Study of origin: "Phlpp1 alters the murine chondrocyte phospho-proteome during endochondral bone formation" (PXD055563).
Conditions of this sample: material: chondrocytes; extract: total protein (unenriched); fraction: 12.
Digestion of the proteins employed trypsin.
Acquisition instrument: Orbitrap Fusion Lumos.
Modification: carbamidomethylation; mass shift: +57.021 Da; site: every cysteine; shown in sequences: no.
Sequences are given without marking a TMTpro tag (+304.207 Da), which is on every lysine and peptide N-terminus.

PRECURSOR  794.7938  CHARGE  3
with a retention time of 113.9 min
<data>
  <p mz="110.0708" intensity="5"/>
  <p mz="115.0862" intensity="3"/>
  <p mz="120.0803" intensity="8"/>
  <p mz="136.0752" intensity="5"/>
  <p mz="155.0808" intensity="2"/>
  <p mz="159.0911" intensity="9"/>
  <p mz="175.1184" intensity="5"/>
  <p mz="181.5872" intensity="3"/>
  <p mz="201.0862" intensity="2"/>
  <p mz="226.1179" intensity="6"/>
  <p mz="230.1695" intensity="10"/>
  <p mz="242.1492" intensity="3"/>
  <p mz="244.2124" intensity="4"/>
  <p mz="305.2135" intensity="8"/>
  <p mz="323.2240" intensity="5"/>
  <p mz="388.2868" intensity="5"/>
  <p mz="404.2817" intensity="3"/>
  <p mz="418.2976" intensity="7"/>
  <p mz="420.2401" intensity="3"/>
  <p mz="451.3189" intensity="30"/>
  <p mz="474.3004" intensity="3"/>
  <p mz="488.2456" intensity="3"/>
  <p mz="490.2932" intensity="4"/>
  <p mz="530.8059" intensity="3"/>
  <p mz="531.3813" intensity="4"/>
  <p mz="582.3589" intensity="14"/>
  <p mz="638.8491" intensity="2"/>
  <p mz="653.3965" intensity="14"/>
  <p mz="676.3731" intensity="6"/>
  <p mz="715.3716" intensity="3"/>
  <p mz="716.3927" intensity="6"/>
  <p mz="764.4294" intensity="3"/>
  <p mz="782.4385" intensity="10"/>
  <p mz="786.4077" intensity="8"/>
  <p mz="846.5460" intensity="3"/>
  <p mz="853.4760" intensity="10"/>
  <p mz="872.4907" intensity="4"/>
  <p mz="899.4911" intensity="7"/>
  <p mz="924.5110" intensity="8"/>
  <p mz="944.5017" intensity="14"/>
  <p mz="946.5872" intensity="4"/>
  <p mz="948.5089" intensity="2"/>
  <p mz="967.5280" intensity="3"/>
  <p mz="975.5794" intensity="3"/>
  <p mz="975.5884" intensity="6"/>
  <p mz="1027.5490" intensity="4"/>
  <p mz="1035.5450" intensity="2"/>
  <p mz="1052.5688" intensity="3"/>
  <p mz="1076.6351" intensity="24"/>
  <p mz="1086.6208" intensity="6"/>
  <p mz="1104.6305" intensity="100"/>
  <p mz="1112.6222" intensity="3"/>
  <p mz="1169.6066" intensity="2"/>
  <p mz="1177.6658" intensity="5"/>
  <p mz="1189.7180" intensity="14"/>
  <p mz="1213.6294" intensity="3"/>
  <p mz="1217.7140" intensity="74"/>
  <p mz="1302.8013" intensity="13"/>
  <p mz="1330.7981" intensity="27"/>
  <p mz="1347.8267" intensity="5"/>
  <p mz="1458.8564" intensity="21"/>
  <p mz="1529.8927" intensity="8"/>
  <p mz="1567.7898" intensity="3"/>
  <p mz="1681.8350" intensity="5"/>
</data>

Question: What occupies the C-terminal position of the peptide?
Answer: K = lysine.

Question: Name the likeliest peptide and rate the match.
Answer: RVAGSVTELIQAAEAMK
ID confidence: very strong, 99%

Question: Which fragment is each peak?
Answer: int(AE) at 201.0862, int(IQ) at 242.1492, cleaved tag at 305.2135, y1 at 451.3189, y2 at 582.3589, y3 at 653.3965, y4-H2O at 764.4294, y4 at 782.4385, y5 at 853.4760, y6 at 924.5110, b7 at 975.5884, y7-NH3 at 1035.5450, y7 at 1052.5688, a8 at 1076.6351, b8-H2O at 1086.6208, b8 at 1104.6305, a9 at 1189.7180, b9 at 1217.7140, a10 at 1302.8013, b10 at 1330.7981, b11 at 1458.8564, b12 at 1529.8927

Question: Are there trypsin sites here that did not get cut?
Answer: 1: after R1.

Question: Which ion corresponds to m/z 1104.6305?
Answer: The peak at m/z 1104.6305 is assigned to b8, which represents the first 8 residues (RVAGSVTE), charge 1+.

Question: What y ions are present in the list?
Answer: y1, y2, y3, y4, y5, y6 and y7.

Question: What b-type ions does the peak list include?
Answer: b7, b8, b9, b10, b11 and b12.